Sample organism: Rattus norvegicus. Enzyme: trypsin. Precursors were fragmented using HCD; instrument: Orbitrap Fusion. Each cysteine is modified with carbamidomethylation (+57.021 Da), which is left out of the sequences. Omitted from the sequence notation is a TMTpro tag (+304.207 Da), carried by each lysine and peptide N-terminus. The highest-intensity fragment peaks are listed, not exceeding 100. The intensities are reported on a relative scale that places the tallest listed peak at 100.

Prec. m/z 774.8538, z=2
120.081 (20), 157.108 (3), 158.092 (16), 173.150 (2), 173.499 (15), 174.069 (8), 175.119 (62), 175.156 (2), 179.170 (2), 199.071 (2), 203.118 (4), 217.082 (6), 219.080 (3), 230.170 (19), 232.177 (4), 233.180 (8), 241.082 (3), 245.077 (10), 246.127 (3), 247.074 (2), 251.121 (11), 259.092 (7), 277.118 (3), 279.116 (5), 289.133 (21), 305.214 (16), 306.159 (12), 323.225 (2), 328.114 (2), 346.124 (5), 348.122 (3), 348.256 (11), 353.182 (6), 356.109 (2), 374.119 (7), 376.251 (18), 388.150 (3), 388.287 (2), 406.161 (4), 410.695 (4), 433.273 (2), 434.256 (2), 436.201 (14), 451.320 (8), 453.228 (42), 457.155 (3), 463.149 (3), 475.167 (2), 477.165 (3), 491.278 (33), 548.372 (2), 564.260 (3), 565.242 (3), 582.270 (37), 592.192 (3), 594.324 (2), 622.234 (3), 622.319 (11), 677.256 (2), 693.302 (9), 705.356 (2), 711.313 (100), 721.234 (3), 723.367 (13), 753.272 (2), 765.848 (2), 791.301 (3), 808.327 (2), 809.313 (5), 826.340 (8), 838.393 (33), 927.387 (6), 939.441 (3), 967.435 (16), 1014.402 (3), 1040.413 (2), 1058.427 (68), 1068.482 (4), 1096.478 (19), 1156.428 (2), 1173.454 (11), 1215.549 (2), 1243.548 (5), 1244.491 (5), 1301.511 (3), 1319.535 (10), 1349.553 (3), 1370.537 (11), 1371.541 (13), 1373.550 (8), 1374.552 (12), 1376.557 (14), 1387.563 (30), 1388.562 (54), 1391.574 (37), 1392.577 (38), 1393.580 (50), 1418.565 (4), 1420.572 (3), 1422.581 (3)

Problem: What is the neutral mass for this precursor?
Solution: 1547.693 Da [(m/z − 1.00728) × 2].

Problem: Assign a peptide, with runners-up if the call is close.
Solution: {"ADMTDEEFMR": 0.99}

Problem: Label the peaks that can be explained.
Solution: 120.081 = imm. F, 157.108 = y1-H2O, 158.092 = y1-NH3, 175.119 = y1, 199.071 = internal-TD-H2O, 217.082 = internal-TD, 219.080 = internal-DM-CO, 241.082 = internal-EE-H2O, 245.077 = internal-DE, 247.074 = internal-DM, 251.121 = internal-FM-CO, 259.092 = internal-EE, 277.118 = internal-EF, 279.116 = internal-FM, 289.133 = y2-NH3, 305.214 = intact tag, 306.159 = y2, 328.114 = internal-TDE-H2O, 346.124 = internal-TDE, 348.122 = internal-DMT, 348.256 = a1, 356.109 = internal-DEE-H2O, 374.119 = internal-DEE, 376.251 = b1, 388.150 = internal-EEF-H2O, 406.161 = internal-EEF, 436.201 = y3-NH3, 453.228 = y3, 463.149 = internal-DMTD, 475.167 = internal-TDEE, 477.165 = internal-MTDE, 491.278 = b2, 564.260 = y4-H2O, 565.242 = y4-NH3, 582.270 = y4, 594.324 = a3, 622.319 = b3, 693.302 = y5-H2O, 705.356 = b4-H2O, 711.313 = y5, 723.367 = b4, 765.848 = precursor-H2O(2+), 808.327 = y6-H2O, 809.313 = y6-NH3, 826.340 = y6, 838.393 = b5, 927.387 = y7, 939.441 = a6, 967.435 = b6, 1040.413 = y8-H2O, 1058.427 = y8, 1068.482 = a7, 1096.478 = b7, 1156.428 = y9-NH3, 1173.454 = y9, 1215.549 = a8, 1243.548 = b8

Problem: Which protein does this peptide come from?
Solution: Protein bassoon (Bsn, O88778), residues 831 to 840.

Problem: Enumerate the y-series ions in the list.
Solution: y1, y2, y3, y4, y5, y6, y7, y8 and y9.

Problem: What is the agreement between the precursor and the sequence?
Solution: The mass error is +0.6 ppm, as the calculated m/z is 774.8533.

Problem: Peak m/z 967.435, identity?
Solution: m/z 967.435 corresponds to b6, i.e. the first 6 residues (ADMTDE), charge 1+.